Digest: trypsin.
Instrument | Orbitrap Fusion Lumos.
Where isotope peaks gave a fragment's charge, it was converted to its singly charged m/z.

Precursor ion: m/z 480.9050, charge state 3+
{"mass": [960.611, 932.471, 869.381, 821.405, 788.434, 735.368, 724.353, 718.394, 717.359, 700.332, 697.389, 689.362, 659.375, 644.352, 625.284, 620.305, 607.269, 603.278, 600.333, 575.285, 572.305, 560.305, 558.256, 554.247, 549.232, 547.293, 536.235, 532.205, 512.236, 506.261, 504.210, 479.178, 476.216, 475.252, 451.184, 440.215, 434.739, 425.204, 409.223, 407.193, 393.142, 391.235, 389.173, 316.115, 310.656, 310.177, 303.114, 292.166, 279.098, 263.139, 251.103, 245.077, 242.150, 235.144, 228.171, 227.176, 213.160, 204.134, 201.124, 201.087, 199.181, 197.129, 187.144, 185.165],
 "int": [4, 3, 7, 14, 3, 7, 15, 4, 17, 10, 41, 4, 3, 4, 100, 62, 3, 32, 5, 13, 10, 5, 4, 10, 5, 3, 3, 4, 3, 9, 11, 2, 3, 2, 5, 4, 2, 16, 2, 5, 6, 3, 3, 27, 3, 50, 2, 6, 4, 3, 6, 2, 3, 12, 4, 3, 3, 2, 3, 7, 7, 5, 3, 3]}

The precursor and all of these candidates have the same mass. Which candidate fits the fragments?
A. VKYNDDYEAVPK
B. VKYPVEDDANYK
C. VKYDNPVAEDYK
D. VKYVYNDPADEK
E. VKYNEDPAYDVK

VKYDNPVAEDYK (C). Matched b and y ions: 6 for A, 4 for B, 13 for C, 4 for D and 3 for E.

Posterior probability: 99%
Peaks accounted for:
197.129	int PV
201.087	int AE
228.171	b(2)
245.077	int ED
251.103	int YD-CO
279.098	int YD
292.166	y(2)-H2O
310.177	y(2)
310.656	b(5)++
316.115	int AED
391.235	b(3)
393.142	int YDN
407.193	y(3)-H2O
425.204	y(3)
479.178	int AEDY
506.261	b(4)
512.236	int PVAED
536.235	y(4)-H2O
554.247	y(4)
603.278	b(5)-NH3
607.269	y(10)++
620.305	b(5)
625.284	y(5)
689.362	a(6)
700.332	b(6)-NH3
717.359	b(6)
724.353	y(6)
821.405	y(7)